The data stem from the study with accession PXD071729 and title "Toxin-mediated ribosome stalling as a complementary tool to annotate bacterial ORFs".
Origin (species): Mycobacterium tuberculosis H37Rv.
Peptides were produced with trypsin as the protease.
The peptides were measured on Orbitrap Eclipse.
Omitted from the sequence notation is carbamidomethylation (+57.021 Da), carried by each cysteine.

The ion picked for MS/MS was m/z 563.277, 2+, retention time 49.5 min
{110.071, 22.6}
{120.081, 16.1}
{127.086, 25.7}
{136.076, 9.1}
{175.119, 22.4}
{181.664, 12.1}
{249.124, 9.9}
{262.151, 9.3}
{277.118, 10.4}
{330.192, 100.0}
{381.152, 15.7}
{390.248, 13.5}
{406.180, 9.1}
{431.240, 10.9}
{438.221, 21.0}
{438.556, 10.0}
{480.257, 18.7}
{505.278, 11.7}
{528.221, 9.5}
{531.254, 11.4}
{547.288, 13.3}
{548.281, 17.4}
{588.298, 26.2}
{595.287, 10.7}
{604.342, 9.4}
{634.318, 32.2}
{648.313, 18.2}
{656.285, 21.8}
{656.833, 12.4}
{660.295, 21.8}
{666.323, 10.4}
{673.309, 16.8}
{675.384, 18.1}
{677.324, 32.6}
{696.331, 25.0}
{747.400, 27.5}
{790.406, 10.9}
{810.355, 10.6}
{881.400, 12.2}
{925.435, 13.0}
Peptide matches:
1. TVTQTDASFR, 85%
Calculated mass: 1124.5462 Da | Matched intensity: 15% | Bond coverage: 5 of 9 | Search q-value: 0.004 | Termini: one end was not made by the enzyme | Stretches of unproven order: T1-V2, T3-Q4, A7-F9
Identified fragments: 696.331 y6, 175.119 y1, 480.257 y4, 120.081 imm(F), 925.435 y8, 595.287 y5